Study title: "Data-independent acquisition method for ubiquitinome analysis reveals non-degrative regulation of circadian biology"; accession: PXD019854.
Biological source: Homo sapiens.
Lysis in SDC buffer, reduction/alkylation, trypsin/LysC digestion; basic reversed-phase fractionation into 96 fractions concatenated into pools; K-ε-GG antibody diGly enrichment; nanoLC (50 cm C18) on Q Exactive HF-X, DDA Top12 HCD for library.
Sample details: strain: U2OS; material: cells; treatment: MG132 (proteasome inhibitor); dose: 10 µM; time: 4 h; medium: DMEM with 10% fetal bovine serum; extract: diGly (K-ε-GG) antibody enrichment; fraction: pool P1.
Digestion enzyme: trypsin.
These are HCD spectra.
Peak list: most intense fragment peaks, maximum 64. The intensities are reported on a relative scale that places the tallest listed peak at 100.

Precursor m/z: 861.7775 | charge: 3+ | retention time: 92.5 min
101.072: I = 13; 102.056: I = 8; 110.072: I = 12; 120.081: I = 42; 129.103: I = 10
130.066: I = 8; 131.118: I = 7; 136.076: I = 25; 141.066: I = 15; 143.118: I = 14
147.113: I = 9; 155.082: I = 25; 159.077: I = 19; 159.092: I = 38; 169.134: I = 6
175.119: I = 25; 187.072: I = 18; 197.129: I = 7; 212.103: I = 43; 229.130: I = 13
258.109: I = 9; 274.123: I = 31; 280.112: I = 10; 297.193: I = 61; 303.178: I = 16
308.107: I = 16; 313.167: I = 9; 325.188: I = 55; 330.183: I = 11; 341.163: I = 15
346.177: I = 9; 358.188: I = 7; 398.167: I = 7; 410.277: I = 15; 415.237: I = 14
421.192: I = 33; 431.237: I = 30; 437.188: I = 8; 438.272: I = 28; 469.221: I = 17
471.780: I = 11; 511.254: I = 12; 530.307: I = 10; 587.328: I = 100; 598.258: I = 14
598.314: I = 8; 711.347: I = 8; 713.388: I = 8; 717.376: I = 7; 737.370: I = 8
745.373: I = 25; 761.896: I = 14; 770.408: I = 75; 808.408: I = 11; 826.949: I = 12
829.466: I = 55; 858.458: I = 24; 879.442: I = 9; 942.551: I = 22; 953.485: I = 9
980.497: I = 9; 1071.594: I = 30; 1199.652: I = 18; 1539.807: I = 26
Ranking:
1. GEPGGILC(+57.02)FLPGWQEIK(+114.04)GVQQR	high
PTMs: carbamidomethylation on C8 and a diglycine remnant of ubiquitin on K17 | Molecular formula: C115H179N33O33S | Theoretical neutral mass: 2582.3064 Da | Precursor error: +1.7 ppm | Bond coverage: 15 of 21 | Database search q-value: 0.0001 | Taxon: Homo sapiens | Measured neutral mass: 2582.311 Da | Order taken from the database: G1-E2, P3-G5, C8-F9, P11-W13
Assignments: Q immonium at 101.072; E immonium at 102.056; F immonium at 120.081; PG internal at 155.082; a(2) at 159.077; W immonium at 159.092; y(1) at 175.119; b(2) at 187.072; PGG internal at 212.103; QE internal at 258.109; LC(+57.02) internal at 274.123; C(+57.02)F-CO internal at 280.112; y(2) at 303.178; C(+57.02)F internal at 308.107; PGGI internal at 325.188; PGW internal at 341.163; b(5) at 398.167; y(6)++ at 415.237; LC(+57.02)F internal at 421.192; y(3) at 431.237; PGGIL internal at 438.272; PGWQ internal at 469.221; y(7)++ at 471.780; b(6) at 511.254; y(4) at 530.307; y(5) at 587.328; PGWQEI internal at 711.347; y(12)-NH3++ at 761.896; y(12)++ at 770.408; y(13)++ at 826.949; y(6) at 829.466; y(7) at 942.551; y(15)++ at 980.497; y(8) at 1071.594; y(9) at 1199.652; y(12) at 1539.807